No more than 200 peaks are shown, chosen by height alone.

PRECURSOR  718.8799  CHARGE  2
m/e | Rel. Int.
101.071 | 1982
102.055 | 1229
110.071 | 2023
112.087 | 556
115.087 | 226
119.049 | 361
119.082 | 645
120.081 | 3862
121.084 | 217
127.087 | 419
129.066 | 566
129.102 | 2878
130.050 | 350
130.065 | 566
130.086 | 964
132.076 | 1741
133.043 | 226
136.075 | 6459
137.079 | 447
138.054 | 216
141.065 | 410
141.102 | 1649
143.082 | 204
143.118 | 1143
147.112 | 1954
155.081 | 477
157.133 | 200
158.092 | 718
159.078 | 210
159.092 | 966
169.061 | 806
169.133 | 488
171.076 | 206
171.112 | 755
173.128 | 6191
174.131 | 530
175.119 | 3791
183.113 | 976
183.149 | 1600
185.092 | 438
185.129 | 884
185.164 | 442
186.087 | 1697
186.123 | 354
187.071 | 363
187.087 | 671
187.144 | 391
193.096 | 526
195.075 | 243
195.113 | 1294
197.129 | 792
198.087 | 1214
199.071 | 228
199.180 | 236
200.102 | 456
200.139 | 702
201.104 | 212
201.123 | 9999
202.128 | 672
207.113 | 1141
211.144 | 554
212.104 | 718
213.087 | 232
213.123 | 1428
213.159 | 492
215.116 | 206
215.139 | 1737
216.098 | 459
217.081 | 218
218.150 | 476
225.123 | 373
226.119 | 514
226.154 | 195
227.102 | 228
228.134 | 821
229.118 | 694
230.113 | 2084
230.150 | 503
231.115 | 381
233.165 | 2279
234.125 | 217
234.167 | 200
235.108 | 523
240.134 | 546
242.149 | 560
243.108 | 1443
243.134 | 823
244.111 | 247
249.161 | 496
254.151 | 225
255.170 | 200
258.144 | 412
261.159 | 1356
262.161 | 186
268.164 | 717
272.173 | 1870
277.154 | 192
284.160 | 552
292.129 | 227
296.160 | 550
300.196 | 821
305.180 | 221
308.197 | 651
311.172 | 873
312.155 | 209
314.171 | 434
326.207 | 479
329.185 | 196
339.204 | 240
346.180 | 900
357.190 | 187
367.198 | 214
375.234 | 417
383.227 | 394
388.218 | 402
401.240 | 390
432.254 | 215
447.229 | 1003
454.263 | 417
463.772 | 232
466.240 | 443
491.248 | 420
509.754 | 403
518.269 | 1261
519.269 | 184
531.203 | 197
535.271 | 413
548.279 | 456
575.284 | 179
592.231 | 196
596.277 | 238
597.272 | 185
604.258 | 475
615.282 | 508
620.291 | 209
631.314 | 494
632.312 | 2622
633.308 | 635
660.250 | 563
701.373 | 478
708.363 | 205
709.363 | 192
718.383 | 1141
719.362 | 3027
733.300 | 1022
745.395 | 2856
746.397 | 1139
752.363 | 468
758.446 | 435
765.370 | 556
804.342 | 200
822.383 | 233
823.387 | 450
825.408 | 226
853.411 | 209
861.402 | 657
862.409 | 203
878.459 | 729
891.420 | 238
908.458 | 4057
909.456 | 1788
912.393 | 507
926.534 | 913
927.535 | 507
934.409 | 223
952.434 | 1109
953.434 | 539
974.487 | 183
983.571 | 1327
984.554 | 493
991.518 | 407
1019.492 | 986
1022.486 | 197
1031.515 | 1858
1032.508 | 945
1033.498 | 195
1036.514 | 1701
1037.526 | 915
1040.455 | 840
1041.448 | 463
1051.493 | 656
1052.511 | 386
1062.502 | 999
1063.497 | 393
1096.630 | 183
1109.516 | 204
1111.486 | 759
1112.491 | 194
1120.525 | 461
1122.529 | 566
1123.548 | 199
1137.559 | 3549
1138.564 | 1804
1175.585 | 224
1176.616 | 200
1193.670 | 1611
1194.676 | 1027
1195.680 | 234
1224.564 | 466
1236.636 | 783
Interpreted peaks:
y1 +R 175.12
y3 +GN 346.18
y4 +T 447.23
y5 +A 518.27
y6 +N 632.31
y7 +L 745.40
y8 +Y 908.46
y9 +Q 1036.51
y10 +T 1137.56
y11 +V 1236.64
b2 +SL 201.12
b3 +V 300.20
b4 +T 401.24
y1-NH3 158.09
y6-NH3 615.28
y8-NH3 891.42
y9-NH3 1019.49
y9-H2O(2+) 509.75
y10-NH3 1120.53
b2-H2O 183.11
b4-H2O 383.23
a2 173.13
internal-ATG-H2O 212.10
internal-ATG 230.11
Imm-Q 101.07
Imm-R-NH3 112.09
Imm-Y 136.08
Imm-Y+i 137.08
a2+i 174.13
b2+i 202.13
internal-ATG+i 231.12
y5+i 519.27
y7+i 746.40
y8+i 909.46
y9+i 1037.53
y10+i 1138.56
Best hit: SLVTQYLNATGNR
Confidence in the match: 0.99
Other possibilities: none close
PTMs: none; Monoisotopic mass: 1435.7419 Da; Precursor error: +2.3 ppm; Explained intensity: 38%; Cleavages seen: 10 of 12; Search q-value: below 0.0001; Protein: Amino acid transporter heavy chain SLC3A2 (SLC3A2, P08195); Precursor neutral mass: 1435.745 Da; Residues the ladder does not order: S1-L2, G11-N12

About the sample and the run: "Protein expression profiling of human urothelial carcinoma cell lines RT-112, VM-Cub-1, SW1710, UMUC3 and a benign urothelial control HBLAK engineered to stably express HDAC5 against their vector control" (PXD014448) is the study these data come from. Sample source (organism): Homo sapiens. Recorded for this sample: strain: VM-CUB-1; material: cultured cells; genotype: empty vector control; health: urothelial carcinoma; medium: DMEM GlutaMAX with 10% fetal calf serum. The peptides result from digestion with trypsin. MS instrument: Q Exactive | fragmentation: HCD.